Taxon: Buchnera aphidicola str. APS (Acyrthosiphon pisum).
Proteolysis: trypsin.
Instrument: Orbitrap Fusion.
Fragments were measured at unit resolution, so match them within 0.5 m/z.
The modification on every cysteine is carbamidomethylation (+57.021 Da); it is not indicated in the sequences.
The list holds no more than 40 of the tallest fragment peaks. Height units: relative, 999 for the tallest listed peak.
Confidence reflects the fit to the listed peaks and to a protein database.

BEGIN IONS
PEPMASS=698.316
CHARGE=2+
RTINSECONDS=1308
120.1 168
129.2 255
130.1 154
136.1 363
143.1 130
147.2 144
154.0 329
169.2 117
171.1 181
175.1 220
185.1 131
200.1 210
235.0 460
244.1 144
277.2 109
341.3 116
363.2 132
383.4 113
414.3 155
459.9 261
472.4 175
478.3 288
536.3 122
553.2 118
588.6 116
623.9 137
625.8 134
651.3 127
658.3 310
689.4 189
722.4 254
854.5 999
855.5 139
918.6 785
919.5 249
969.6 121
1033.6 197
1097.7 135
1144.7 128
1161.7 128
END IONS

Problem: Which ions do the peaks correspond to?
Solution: y1 175.1; b2 235.0; b3 363.2; y8++ 459.9; b4 478.3; y4 536.3; y5 651.3; precursor-H2O++ 689.4; y6 722.4; y8 918.6; y8 13C 919.5; y9 1033.6; y10 1161.7

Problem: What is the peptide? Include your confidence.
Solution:
#1 SM(+15.99)QDPVADM(+15.99)LTR (prob. 0.99)

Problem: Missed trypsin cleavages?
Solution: No, none.

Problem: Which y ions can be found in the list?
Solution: y1, y4, y5, y6, y8, y9 and y10.

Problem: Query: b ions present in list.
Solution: b2, b3 and b4.

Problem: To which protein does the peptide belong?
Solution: Small ribosomal subunit protein uS8 (rpsH, P57577), residues 2 to 13.